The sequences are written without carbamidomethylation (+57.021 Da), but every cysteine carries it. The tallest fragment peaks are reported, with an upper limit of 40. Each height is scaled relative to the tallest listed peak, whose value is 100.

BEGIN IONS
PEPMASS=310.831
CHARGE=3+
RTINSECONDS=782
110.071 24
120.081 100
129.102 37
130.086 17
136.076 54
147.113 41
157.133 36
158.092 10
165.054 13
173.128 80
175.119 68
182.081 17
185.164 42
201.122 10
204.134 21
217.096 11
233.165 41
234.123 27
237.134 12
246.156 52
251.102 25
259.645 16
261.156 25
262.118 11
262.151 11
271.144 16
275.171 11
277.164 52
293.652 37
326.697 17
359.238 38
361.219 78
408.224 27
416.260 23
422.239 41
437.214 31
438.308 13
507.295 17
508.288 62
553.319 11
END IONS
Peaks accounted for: 175.119 (y1) | 416.260 (y3) | 553.319 (y4) | 277.164 (y4++) | 326.697 (y5++) | 158.092 (y1-NH3) | 251.102 (a2) | 110.071 (immonium H) | 136.076 (immonium Y)
Top hit: DYVHQLR
Probability: 98%
Next best: none found
Mods: none
Elemental formula: C41H63N13O12
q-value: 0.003
Order taken from the database: D1-Y2, Q5-L6

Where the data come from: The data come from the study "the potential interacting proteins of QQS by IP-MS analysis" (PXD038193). Source organism: Arabidopsis thaliana. Sample conditions: material: anthers; time: flower stage 12-15; genotype: wild type; extract: anti-FLAG immunoprecipitation. Digestion: trypsin. The mass spectrometer used was LTQ, with HCD as the fragmentation method.